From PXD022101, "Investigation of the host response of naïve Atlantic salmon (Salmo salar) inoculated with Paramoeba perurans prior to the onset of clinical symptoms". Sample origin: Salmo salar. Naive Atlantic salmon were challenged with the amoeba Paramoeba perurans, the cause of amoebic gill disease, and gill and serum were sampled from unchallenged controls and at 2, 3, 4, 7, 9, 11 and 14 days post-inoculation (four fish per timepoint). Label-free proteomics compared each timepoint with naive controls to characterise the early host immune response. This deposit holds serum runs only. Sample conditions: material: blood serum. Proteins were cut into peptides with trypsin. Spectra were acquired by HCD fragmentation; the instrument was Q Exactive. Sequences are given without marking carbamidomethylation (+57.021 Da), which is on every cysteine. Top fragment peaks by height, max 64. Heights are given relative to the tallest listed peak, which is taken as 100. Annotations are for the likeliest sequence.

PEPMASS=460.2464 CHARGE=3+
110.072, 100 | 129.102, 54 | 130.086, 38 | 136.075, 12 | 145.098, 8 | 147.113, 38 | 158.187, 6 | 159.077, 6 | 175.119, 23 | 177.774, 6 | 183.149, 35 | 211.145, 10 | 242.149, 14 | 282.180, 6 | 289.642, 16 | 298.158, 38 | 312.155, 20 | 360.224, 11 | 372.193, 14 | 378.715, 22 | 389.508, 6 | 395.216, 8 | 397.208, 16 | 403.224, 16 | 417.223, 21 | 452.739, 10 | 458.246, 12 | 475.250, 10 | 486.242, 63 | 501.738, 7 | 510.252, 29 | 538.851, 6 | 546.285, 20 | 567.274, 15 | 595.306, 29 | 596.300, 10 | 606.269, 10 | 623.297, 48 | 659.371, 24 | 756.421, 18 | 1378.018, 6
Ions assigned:
147.113: y1 +K
360.224: y3 +NV
475.250: y4 +D
546.285: y5 +A
659.371: y6 +L
756.421: y7 +P
378.715: y7++
372.193: b3 +RTN
486.242: b4 +N
623.297: b5 +H
312.155: b5++
417.223: b7++ +PL
452.739: b8++ +A
510.252: b9++ +D
567.274: b10++ +N
129.102: y1-H2O
130.086: y1-NH3
606.269: b5-NH3
501.738: b9-NH3++
458.246: a4
595.306: a5
183.149: internal-PL-CO
211.145: internal-PL
282.180: internal-PLA
397.208: internal-PLAD
110.072: H immonium
Call: RTNNHPLADNVK
Chance of being right: 99%
Elemental formula: C57H95N21O19 | Monoisotopic mass: 1377.7113 Da | Explained intensity: 79% | Bonds covered: 9 of 11 | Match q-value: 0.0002 | Stretches of unproven order: R1-N3